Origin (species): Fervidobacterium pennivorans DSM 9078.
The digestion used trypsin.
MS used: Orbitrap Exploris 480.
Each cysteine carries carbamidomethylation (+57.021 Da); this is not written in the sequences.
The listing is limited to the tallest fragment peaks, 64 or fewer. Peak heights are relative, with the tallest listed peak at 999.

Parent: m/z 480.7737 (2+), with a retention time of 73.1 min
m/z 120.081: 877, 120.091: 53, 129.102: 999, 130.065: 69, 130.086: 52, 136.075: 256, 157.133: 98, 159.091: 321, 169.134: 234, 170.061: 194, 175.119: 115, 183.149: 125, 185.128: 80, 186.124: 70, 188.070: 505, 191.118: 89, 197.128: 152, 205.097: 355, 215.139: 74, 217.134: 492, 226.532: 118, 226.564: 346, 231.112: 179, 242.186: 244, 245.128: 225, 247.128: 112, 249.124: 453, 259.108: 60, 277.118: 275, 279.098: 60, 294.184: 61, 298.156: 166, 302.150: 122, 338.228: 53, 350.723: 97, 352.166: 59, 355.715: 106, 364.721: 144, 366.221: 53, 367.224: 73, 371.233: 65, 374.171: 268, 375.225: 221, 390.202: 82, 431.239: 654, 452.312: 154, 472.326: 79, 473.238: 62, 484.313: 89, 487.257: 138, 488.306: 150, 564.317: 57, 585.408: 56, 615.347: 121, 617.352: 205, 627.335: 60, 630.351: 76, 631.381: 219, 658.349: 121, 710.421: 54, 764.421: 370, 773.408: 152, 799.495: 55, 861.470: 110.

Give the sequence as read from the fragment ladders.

The precursor's neutral mass is 959.533 Da, given m/z 480.7737 and charge 2+.

Take water plus a proton (19.018) as the start and read the y series from the C-terminus:
y2 247.128: +228.110 = a mass that would fit D + L/I, or E + V, or M + P
y3 375.225: +128.097 = K
y4 488.306: +113.081 = L/I
y5 617.352: +129.046 = E
y6 764.421: +147.069 = F
y7 861.470: +97.049 = P
Subtracting the last y ion from MH+: 99.07 = V

b ions: N-terminus first, starting mass one proton (1.007):
b2 197.128: +196.121 = a mass that would fit P + V
b4 473.238: +276.110 = a mass that would fit E + F

Together the steps give VPFELK(228.110 Da), with each open stretch written as its mass. Mass does not tell L from I, so L stands for either.

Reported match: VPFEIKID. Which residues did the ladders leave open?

Gap 228.110 -> ID (228.111)
Its calculated mass is 959.533 Da, and the precursor gives 959.533.

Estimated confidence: 99%
Peaks accounted for: 120.081 = imm(F) | 169.134 = a2 | 197.128 = b2 | 247.128 = y2 | 374.171 = internal-PFE | 375.225 = y3 | 390.202 = internal-FEI | 431.239 = y7^2 | 473.238 = b4 | 484.313 = internal-EIKI | 487.257 = internal-PFEI | 488.306 = y4 | 615.347 = internal-PFEIK | 617.352 = y5 | 764.421 = y6 | 861.470 = y7